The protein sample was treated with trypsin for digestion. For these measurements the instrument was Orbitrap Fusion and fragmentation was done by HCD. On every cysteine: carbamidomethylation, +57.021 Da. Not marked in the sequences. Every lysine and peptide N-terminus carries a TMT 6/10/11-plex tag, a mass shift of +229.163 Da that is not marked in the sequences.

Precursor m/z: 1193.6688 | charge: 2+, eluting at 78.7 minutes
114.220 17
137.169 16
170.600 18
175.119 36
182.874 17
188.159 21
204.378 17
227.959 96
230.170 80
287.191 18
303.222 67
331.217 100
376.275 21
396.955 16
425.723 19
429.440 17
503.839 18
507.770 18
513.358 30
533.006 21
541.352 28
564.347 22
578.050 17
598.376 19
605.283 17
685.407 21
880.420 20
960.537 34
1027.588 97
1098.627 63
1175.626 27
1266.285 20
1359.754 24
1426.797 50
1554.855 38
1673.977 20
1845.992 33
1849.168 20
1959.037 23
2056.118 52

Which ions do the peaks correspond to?
175.119 [y(1) +R]; 1027.588 [y(10)]; 1098.627 [y(11) +A]; 1426.797 [y(14) +SQL]; 1554.855 [y(15) +Q]; 1845.992 [y(18) +GSF]; 2056.118 [y(20) +PI]; 331.217 [b(1) +T]; 541.352 [b(3) +PI]; 598.376 [b(4) +G]; 685.407 [b(5) +S]; 960.537 [b(7) +FQ]; 1175.626 [b(9) +SQ]; 1359.754 [b(11) +LA]; 303.222 [a(1)]; 513.358 [a(3)]; 230.170 [intact tag]

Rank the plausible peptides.
TPIGSFQSQLAPLTATQLGAR (very strong)